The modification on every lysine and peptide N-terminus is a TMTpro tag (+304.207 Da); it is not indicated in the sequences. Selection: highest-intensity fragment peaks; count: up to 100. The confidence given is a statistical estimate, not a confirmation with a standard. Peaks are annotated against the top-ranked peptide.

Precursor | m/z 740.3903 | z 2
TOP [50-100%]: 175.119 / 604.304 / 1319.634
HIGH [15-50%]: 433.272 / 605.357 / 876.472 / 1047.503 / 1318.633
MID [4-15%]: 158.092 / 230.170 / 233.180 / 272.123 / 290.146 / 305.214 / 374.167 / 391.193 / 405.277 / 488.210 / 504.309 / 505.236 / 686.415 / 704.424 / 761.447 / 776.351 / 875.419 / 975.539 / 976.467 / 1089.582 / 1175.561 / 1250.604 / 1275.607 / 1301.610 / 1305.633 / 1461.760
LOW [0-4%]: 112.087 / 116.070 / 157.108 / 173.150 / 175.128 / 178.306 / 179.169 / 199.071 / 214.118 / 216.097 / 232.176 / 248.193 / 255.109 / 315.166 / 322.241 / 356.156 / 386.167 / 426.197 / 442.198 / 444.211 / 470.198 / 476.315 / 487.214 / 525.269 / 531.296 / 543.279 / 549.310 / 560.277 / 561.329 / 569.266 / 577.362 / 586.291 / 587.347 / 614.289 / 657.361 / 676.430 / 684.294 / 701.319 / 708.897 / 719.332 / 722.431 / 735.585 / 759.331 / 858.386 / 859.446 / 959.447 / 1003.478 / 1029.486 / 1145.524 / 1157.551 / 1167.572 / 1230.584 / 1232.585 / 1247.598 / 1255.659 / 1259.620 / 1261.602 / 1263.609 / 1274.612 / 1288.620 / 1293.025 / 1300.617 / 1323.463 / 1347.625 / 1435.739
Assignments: 175.119: y(1) | 290.146: y(2) | 391.193: y(3) | 505.236: y(4) | 604.304: y(5) | 719.332: y(6) | 776.351: y(7) | 875.419: y(8) | 976.467: y(9) | 1047.503: y(10) | 433.272: b(1) | 504.309: b(2) | 605.357: b(3) | 704.424: b(4) | 761.447: b(5) | 876.472: b(6) | 975.539: b(7) | 1089.582: b(8) | 157.108: y(1)-H2O | 158.092: y(1)-NH3 | 374.167: y(3)-NH3 | 488.210: y(4)-NH3 | 586.291: y(5)-H2O | 701.319: y(6)-H2O | 759.331: y(7)-NH3 | 858.386: y(8)-NH3 | 959.447: y(9)-NH3 | 1029.486: y(10)-H2O | 587.347: b(3)-H2O | 686.415: b(4)-H2O | 859.446: b(6)-NH3 | 1288.620: b(10)-NH3 | 405.277: a(1) | 476.315: a(2) | 577.362: a(3) | 676.430: a(4) | 214.118: int VN | 216.097: int NT | 272.123: int VGD | 315.166: int VNT | 386.167: int GDVN | 112.087: immonium R-NH3 | 305.214: whole tag
Best hit: QATVGDVNTDR (confident, 99%)
PTMs: only the fixed ones; Chemical formula: C54[13C]7H103N17[15N]2O23; Explained intensity: 65%; Bond coverage: 10 of 10; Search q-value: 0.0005; Order not shown by the fragments: none

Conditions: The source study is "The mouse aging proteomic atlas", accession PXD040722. Sample from Mus musculus. Proteolysis was carried out with trypsin. MS instrument: Orbitrap Fusion Lumos.